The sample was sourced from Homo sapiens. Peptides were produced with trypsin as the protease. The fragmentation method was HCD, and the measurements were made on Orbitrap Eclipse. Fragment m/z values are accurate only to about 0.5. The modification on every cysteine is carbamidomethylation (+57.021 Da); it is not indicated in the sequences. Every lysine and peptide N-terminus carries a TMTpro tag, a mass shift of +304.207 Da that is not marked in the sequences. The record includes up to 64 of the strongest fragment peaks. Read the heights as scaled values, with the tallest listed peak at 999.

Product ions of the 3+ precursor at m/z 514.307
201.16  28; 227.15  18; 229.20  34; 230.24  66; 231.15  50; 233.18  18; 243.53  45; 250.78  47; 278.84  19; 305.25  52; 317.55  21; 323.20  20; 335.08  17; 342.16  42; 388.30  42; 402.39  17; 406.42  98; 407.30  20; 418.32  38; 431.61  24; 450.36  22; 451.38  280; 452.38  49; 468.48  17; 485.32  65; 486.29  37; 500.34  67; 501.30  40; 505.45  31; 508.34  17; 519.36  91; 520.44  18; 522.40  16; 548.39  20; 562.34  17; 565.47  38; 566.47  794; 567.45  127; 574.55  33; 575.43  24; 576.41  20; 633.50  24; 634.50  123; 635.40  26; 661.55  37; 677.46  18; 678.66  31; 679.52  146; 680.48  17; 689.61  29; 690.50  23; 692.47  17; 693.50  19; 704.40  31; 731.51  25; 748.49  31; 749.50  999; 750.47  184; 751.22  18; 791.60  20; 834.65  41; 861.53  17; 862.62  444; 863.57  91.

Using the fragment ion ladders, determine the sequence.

The precursor sits at m/z 514.307 with charge 3+, so the neutral mass is 1539.899 Da.

y ladder from the C-terminus, baseline water + proton = 19.018:
y1 451.38: +432.36 = K(+304.21)
y2 566.47: +115.09 = D
y3 679.52: +113.05 = L/I
From the last y ion to the whole peptide (MH+): 861.39 = residues not identified by this step

b ladder from the N-terminus, baseline proton = 1.007:
b1 406.42: +405.41 = T with the terminal +304.21
b2 519.36: +112.94 = L/I
b3 634.50: +115.14 = D
b4 749.50: +115.00 = D
b5 862.62: +113.12 = L/I
(MH+ - H2O) less the final b ion: 660.28 = residues not identified by this step

Result: TIDDLIDK, 1539.901 Da (calculated). These steps cannot tell L from I.

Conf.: 0.99
Identified fragments: 451.38 -> y1 | 566.47 -> y2 | 679.52 -> y3 | 406.42 -> b1 | 519.36 -> b2 | 634.50 -> b3 | 749.50 -> b4 | 862.62 -> b5 | 548.39 -> y2-H2O | 661.55 -> y3-H2O | 731.51 -> b4-H2O | 407.30 -> b1 isotope | 452.38 -> y1 isotope | 520.44 -> b2 isotope | 567.45 -> y2 isotope | 635.40 -> b3 isotope | 680.48 -> y3 isotope | 750.47 -> b4 isotope | 863.57 -> b5 isotope